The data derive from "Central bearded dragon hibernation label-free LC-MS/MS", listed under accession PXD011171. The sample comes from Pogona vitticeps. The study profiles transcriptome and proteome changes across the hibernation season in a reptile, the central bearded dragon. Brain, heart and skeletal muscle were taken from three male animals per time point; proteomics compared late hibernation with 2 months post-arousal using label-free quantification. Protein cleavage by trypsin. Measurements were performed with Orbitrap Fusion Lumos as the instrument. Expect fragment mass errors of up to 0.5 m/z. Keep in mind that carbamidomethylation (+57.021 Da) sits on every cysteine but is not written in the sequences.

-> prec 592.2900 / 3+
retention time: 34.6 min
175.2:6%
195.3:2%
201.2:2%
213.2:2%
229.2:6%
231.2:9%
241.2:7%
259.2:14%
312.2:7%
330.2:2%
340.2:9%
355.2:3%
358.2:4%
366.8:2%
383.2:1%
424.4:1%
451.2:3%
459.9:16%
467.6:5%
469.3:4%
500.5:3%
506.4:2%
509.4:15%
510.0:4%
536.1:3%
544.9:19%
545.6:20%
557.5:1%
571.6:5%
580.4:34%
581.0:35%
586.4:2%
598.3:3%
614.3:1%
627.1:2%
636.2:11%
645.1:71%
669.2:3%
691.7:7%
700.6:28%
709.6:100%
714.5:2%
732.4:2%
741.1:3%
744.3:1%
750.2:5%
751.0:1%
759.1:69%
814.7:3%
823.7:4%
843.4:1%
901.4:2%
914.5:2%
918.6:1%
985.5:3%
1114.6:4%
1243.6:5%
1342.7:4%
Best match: EEVEEAAVGESAKRDR
Confidence: 0.99
Other possibilities: none in contention
Modified residues: none | Calculated monoisotopic mass: 1773.8493 Da | Precursor error: -0.6 ppm | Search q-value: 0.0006 | Source protein: Sarcalumenin isoform X1 (SRL, A0ABM5F115) | Position in protein: 515-530
Ion assignments: 175.2 is y1; 231.2 is a2; 241.2 is b2-18; 259.2 is b2; 340.2 is b3-18 or y9^3+; 358.2 is b3; 366.8 is y6^2+; 459.9 is y8^2+; 469.3 is b4-18; 509.4 is y9^2+; 544.9 is y10^2+; 580.4 is y11^2+; 586.4 is precursor-18^3+; 598.3 is b5-18; 636.2 is y12-18^2+ or y12-17^2+; 645.1 is y12^2+; 669.2 is b6-18; 700.6 is y13-18^2+; 709.6 is y13^2+; 759.1 is y14^2+; 823.7 is y15^2+; 914.5 is b9; 918.6 is y8